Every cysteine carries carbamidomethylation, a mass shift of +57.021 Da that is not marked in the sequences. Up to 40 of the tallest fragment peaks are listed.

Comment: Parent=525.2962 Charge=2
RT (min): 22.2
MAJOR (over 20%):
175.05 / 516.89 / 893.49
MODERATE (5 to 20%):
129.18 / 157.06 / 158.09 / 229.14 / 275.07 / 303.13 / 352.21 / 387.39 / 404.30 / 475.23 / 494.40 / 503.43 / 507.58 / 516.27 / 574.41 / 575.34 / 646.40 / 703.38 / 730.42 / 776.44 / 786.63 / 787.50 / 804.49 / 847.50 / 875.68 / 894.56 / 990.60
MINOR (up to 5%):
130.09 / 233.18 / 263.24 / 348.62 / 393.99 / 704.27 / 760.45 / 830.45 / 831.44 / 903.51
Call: RYGVVAGTAR
Confidence: very strong
Other candidates: none
Molecular formula: C45H76N16O13
Monoisotopic mass: 1048.5778 Da
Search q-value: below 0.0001
Protein: Nicotinate phosphoribosyltransferase (MSMEI_4784, I7G6B0)
Species: Mycolicibacterium smegmatis
Neutral mass: 1048.578 Da
Residues the ladder does not order: G3-V4
Labelled peaks:
- 129.18: a1
- 157.06: y1-H2O
- 175.05: y1
- 229.14: y2-NH3 or y5-H2O 2+
- 303.13: b2-NH3
- 352.21: b7 2+
- 404.30: y4
- 475.23: y5
- 516.27: prec-H2O 2+
- 574.41: y6
- 575.34: b5
- 646.40: b6
- 703.38: b7
- 704.27: b7 iso1
- 730.42: y8
- 776.44: a8
- 804.49: b8
- 847.50: a9
- 893.49: y9
- 894.56: y9 iso1

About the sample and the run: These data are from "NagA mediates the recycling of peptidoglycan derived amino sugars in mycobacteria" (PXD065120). Species: Mycolicibacterium smegmatis. Recorded for this sample: material: whole cells; medium: Middlebrook 7H9; time: mid-exponential phase (OD600 0.8); genotype: nagA deletion mutant. Digestion was done with trypsin. These spectra were measured on Orbitrap Fusion. Fragment tolerance: 0.5 m/z.